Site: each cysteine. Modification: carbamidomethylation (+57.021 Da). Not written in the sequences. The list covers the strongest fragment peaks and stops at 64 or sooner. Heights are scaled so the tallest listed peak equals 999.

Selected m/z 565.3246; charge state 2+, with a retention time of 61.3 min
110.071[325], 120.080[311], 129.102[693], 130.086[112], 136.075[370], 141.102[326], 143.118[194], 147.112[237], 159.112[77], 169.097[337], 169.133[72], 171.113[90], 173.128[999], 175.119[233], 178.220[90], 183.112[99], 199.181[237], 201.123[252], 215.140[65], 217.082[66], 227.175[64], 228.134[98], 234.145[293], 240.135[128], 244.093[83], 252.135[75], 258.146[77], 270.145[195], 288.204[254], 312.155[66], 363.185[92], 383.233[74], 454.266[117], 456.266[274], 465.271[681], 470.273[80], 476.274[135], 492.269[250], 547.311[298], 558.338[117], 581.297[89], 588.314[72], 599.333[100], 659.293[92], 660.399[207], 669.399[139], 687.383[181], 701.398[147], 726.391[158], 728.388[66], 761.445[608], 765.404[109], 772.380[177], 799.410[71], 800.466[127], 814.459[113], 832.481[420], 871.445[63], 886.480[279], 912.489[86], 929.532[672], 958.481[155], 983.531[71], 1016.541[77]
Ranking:
  SIPATLALESK (99%)
Modifications: none
Elemental formula: C50H88N12O17
Theoretical neutral mass: 1128.6390 Da
Precursor mass error: -3.9 ppm
Bond coverage: 9 of 10
Protein: Syntaxin-binding protein 4 (STXBP4, Q6ZWJ1)
Location: 473-483
Measured neutral mass: 1128.635 Da
Matched peaks: 147.11 = y1; 234.15 = y2; 363.19 = y3; 476.27 = y4; 547.31 = y5; 660.40 = y6; 761.45 = y7; 832.48 = y8; 929.53 = y9; 465.27 = y9 2+; 201.12 = b2; 983.53 = b10; 129.10 = y1-H2O; 130.09 = y1-NH3; 814.46 = y8-H2O; 456.27 = y9-H2O 2+; 183.11 = b2-H2O; 173.13 = a2; 141.10 = PA-CO internal; 169.10 = PA internal; 215.14 = TL internal; 217.08 = ES internal; 252.14 = PAT-H2O internal; 270.15 = PAT internal; 454.27 = PATLA internal

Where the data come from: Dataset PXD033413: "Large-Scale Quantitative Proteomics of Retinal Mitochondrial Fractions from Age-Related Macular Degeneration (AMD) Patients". The sample was taken from Homo sapiens. The sample: material: retinal pigment epithelium, organelle-enriched fraction; clinical group: early AMD (Minnesota Grading System stage 2). The protease used was trypsin. Note that the instrument was Orbitrap Fusion Lumos.